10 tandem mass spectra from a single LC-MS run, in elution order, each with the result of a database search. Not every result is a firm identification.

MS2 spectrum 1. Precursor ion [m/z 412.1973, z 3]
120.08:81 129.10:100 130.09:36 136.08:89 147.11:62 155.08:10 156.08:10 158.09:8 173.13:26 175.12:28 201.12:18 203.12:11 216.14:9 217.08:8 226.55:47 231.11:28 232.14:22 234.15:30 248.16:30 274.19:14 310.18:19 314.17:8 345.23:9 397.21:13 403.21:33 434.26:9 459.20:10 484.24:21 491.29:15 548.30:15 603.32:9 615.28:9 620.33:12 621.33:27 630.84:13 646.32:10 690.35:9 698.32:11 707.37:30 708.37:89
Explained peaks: 147.11 = y1 +K | 310.18 = y2 +Y | 397.21 = y3 +S | 484.24 = y4 +S | 615.28 = y5 +M | 129.10 = y1-H2O | 130.09 = y1-NH3 | 136.08 = immonium Y
Peptide call: VKDYNMSSYK [95%]

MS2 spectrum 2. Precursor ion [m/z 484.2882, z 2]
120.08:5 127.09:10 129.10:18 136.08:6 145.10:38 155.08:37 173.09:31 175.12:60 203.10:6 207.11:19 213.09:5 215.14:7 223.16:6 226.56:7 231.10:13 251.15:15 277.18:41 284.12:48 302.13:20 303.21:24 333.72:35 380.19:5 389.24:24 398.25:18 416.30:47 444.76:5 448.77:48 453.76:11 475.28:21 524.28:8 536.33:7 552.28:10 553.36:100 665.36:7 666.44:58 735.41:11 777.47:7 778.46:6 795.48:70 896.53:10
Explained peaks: no ion series assigned
Peptide call: no reliable match

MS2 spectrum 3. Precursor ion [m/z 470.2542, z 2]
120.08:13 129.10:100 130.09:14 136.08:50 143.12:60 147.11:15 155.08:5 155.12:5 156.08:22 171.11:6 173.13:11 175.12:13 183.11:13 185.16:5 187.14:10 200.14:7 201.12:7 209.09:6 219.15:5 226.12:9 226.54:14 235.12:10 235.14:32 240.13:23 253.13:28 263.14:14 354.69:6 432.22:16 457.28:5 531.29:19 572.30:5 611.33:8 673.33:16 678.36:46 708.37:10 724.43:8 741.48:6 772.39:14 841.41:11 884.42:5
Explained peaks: no ion series assigned
Peptide call: unidentified

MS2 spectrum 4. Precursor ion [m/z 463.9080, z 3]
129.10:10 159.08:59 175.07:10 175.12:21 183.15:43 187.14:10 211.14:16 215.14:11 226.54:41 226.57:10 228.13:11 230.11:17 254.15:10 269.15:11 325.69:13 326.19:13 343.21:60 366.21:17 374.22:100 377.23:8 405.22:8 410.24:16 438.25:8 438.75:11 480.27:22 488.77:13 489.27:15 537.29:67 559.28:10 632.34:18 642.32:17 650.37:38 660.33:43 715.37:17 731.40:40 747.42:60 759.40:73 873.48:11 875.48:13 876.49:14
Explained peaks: no ion series assigned
Peptide call: no peptide assigned

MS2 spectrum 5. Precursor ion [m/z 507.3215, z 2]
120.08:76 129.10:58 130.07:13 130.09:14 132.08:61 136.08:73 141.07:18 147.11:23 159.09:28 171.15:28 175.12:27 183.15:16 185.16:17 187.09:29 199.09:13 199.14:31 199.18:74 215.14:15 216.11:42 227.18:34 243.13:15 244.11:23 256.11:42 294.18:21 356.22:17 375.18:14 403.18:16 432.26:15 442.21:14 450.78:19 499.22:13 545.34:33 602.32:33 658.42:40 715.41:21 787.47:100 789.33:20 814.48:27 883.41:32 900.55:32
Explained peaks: 175.12 = y1 +R | 432.26 = y3 +KE | 545.34 = y4 +I | 658.42 = y5 +I | 787.47 = y6 +E | 900.55 = y7 +L | 450.78 = y7²⁺ | 227.18 = b2 +IL | 356.22 = b3 +E | 199.18 = a2
Peptide call: ILEIIKER [95%]

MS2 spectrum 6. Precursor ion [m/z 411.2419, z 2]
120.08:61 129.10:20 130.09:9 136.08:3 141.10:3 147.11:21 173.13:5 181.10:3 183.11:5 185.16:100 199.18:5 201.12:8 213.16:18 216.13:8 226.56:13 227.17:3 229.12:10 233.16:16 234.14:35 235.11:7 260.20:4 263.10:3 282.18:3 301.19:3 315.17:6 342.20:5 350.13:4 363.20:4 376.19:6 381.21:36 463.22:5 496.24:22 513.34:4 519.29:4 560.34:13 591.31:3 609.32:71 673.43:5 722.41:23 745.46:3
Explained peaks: 147.11 = y1 +K | 234.14 = y2 +S | 381.21 = y3 +F | 496.24 = y4 +D | 609.32 = y5 +L | 722.41 = y6 +I | 213.16 = b2 +VI | 129.10 = y1-H2O | 130.09 = y1-NH3 | 216.13 = y2-H2O | 363.20 = y3-H2O | 591.31 = y5-H2O | 185.16 = a2 | 199.18 = internal IL-CO | 201.12 = internal LD-CO | 227.17 = internal IL | 229.12 = internal LD | 235.11 = internal FS | 263.10 = internal DF | 342.20 = internal ILD | 350.13 = internal DFS | 376.19 = internal LDF | 463.22 = internal LDFS | 120.08 = immonium F
Peptide call: VILDFSK [95%]

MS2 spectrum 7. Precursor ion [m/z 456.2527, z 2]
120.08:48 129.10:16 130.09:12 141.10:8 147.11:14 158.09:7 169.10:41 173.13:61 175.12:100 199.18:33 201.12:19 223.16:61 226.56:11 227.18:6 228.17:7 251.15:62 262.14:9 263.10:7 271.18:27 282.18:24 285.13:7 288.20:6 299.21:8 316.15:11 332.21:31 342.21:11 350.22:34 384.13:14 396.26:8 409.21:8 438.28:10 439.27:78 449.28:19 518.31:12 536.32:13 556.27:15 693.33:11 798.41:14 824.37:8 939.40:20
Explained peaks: no ion series assigned
Peptide call: unknown

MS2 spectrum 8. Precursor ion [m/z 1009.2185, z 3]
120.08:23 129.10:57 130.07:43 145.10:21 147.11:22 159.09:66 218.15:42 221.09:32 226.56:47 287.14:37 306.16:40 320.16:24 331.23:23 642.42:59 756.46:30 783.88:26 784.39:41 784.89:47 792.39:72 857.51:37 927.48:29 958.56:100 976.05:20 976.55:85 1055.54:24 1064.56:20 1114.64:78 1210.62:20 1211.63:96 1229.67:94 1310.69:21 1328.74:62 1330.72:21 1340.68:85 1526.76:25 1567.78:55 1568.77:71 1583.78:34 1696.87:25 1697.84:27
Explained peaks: no ion series assigned
Peptide call: not identified

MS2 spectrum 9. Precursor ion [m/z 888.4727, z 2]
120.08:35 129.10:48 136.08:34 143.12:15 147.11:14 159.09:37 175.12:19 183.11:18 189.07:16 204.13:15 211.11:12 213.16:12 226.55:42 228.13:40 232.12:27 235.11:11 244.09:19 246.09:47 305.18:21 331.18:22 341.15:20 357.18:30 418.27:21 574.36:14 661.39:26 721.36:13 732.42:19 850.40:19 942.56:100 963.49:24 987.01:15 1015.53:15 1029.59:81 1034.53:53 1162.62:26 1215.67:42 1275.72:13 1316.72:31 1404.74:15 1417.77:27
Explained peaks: no ion series assigned
Peptide call: no reliable match

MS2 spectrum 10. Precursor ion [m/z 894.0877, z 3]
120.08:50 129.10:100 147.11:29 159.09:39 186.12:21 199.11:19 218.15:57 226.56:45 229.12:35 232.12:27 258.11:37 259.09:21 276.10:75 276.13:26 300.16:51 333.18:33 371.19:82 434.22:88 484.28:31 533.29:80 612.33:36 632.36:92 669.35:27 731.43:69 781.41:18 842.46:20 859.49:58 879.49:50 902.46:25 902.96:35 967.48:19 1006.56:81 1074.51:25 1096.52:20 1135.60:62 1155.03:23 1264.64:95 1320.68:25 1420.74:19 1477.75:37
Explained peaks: 781.41 = y6 | 967.48 = y7 +W | 1096.52 = y8 +E | 1155.03 = y18²⁺ | 632.36 = y5-H2O | 120.08 = immonium F | 159.09 = immonium W
Peptide call: WGKPEIDNWESEIEWMKEFAR [60%]; alternatively another sequence or form [40%]
Probable second peptide in the scan: LDAALQGPLPTQGGVEEFQVVVTDAK (3+, m/z 894.80): 147.11 = y1 | 218.15 = y2 | 229.12 = b2 | 300.16 = b3 | 333.18 = y3 | 371.19 = b4 | 434.22 = y4 | 484.28 = b5 | 533.29 = y5 | 612.33 = b6 | 731.43 = y7 | 859.49 = y8 | 879.49 = b9 | 1006.56 = y9 | 1135.60 = y10 | 1264.64 = y11 | 1477.75 = y14

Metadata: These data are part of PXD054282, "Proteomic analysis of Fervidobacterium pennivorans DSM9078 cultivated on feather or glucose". Derived from Fervidobacterium pennivorans DSM 9078. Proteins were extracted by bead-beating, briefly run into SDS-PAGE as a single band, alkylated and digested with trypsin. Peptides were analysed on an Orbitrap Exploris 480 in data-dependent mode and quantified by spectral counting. Enzymatic digestion was performed using trypsin. The measurements were made on Orbitrap Exploris 480.